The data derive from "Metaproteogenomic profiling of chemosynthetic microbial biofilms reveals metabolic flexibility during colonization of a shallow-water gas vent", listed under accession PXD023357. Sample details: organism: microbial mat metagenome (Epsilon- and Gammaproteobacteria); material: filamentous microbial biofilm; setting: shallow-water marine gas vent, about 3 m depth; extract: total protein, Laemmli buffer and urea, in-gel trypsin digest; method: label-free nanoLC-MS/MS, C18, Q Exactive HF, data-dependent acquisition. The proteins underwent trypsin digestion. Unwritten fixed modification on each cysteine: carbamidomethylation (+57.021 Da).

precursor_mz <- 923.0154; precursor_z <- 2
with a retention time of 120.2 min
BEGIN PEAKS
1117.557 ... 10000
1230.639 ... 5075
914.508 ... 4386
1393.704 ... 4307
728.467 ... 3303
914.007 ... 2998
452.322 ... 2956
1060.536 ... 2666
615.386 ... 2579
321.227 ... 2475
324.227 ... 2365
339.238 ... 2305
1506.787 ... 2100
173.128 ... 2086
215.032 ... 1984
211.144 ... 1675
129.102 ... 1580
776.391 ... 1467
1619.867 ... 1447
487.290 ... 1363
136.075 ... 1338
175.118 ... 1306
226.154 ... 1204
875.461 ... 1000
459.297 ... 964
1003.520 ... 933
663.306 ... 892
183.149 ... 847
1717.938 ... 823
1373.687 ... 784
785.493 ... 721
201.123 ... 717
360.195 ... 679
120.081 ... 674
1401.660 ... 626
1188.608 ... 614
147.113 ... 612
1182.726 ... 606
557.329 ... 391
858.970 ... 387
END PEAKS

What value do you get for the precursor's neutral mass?
1844.016 Da, obtained as 2 × (m/z − 1.00728).

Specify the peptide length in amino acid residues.
18 residues.

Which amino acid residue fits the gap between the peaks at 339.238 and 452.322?
The observed gap, 113.084, agrees with the residue mass of leucine or isoleucine (L/I), 113.084.

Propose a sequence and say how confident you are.
KPLLYLGGGAVLSNASER, firm, 99%

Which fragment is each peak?
136.075,Y immonium
173.128,int LS-CO
175.118,y1+
183.149,int PL-CO
201.123,int LS
211.144,int PL
226.154,b2+
321.227,b3-H2O+
324.227,int PLL
339.238,b3+
452.322,b4+
487.290,int PLLY
615.386,b5+
663.306,y6+
728.467,b6+
776.391,y7+
785.493,b7+
858.970,y17++
875.461,y8+
914.007,prec-H2O++
914.508,prec-NH3++
1003.520,y10+
1060.536,y11+
1117.557,y12+
1182.726,b12+
1230.639,y13+
1393.704,y14+
1506.787,y15+
1619.867,y16+

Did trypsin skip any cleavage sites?
Count: 0.

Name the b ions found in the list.
b2, b3, b4, b5, b6, b7 and b12.

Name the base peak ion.
m/z 1117.557 is due to y12+, that is, the last 12 residues (GGGAVLSNASER), charge 1+.

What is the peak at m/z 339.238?
The identity of the m/z 339.238 peak is b3+: the first 3 residues (KPL), charge 1+.